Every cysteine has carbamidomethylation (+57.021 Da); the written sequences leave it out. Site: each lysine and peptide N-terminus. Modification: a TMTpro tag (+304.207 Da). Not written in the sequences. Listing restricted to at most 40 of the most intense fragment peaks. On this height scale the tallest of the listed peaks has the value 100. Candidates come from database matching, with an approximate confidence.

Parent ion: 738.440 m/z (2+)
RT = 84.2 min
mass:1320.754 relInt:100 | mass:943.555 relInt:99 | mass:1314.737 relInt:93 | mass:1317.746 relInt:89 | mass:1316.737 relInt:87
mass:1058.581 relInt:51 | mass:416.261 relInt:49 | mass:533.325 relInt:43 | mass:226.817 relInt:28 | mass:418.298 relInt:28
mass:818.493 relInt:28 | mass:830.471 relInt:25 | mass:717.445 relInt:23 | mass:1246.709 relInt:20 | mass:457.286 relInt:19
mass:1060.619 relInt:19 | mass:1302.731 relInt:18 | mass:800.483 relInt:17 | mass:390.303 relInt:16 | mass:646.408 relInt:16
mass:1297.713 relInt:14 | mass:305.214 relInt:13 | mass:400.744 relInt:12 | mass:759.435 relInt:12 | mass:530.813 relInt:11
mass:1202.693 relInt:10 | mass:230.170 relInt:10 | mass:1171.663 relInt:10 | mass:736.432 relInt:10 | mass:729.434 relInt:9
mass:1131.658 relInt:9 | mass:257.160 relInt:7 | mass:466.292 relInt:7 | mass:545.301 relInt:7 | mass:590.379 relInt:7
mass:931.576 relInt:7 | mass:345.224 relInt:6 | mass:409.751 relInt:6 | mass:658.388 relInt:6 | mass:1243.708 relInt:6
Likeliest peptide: IDIATLEAAVR
Reliability: confident, 99%
PTMs: only the fixed ones; Formula: C59[13C]7H115N15[15N]2O20; Calculated monoisotopic mass: 1474.8680 Da; Bonds covered: 9 of 10; From protein: PhnB-like domain-containing protein (Bd1884, Q6MLW9); Location: 148-158; Taxon: Bdellovibrio bacteriovorus; Measured neutral mass: 1474.865 Da; Residues whose order the peaks leave open: V10-R11
Peak identities: 257.160 (y2-NH3), 305.214 (tag ion), 345.224 (y3), 390.303 (a1), 416.261 (y4), 418.298 (b1), 533.325 (b2), 545.301 (y5), 646.408 (b3), 658.388 (y6), 717.445 (b4), 729.434 (parent-H2O++), 759.435 (y7), 800.483 (b5-H2O), 818.493 (b5), 830.471 (y8), 931.576 (b6), 943.555 (y9), 1058.581 (y10), 1060.619 (b7), 1131.658 (b8), 1202.693 (b9)

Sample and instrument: Taxon: Bdellovibrio bacteriovorus HD100. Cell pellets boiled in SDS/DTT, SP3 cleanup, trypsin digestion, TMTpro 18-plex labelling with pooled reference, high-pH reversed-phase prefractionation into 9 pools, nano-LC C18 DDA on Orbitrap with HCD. enzyme=trypsin. Acquisition instrument: Orbitrap Fusion Lumos.